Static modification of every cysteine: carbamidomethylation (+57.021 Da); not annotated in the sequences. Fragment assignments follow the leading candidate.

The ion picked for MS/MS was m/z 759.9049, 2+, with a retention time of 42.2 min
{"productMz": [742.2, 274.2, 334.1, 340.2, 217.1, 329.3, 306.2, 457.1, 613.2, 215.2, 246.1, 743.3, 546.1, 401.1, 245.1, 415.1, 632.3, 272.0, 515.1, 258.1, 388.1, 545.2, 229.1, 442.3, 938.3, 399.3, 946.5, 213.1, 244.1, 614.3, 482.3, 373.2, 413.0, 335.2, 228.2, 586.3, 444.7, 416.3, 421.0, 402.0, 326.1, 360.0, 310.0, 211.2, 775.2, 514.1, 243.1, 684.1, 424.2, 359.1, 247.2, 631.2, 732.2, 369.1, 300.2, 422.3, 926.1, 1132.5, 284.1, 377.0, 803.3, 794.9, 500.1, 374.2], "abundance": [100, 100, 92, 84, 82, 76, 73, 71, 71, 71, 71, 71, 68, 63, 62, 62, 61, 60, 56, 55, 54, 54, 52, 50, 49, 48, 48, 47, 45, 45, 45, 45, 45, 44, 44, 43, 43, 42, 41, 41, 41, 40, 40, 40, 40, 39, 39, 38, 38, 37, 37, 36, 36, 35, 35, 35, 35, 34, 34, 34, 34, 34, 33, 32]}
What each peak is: y2 +VK (246.1), y4 +PN (457.1), y8 (946.5), b2 +TL (215.2), b3 +N (329.3), b4 +L (442.3), y2-H2O (228.2), b4-H2O (424.2)
Sequence: TLNLMIQM(+15.99)TPNVK (strong)
Theoretical neutral mass: 1517.7946 Da; Mass error: +0.4 ppm; Protein: Phosphate import ATP-binding protein PstB 1 (pstB1, P46342); Location: 58-70; Taxon: Bacillus subtilis

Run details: Sample: Bacillus subtilis subsp. subtilis NCIB 3610 = ATCC 6051 = DSM 10. Protease used: trypsin. For these spectra the fragmentation method was HCD. MS2 resolution: low (0.5 m/z tolerance).